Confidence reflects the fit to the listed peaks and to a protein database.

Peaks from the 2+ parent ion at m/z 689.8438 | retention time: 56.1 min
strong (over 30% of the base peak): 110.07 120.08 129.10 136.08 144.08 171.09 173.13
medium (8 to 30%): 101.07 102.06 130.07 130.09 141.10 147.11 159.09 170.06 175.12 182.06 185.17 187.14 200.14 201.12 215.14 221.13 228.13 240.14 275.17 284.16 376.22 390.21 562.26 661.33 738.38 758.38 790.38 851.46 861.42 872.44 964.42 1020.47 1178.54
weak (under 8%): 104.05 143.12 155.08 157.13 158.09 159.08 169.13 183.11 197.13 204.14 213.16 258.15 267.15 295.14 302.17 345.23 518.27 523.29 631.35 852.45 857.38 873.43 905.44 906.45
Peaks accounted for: y1 = 175.12 | y4 = 390.21 | y6 = 562.26 | y7 = 661.33 | y8 = 790.38 | y9 = 861.42 | y10 = 964.42 | y12 = 1178.54 | b2 = 201.12 | b3 = 302.17 | b5 = 518.27 | y1-NH3 = 158.09 | b2-H2O = 183.11 | b3-H2O = 284.16 | a2 = 173.13 | immonium E = 102.06
Peptide: SITLCAEVGDAGSR 0.90
Modified residues: none | Chemical formula: C55H95N17O22S | Matched intensity: 22% | Bonds covered: 9 of 13 | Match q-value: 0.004 | Protein: Bacterioferritin (bfr, Q1Q5F8) | Location: 103-116 | Organism: Kuenenia stuttgartiensis

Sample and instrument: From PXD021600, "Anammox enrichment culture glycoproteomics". Species listed for the study: Candidatus Kuenenia stuttgartensis and Candidatus Brocadia sapporoensis. Sample conditions: material: enrichment culture biomass. Digested with trypsin. Tandem mass spectra were obtained on Q Exactive by means of HCD fragmentation.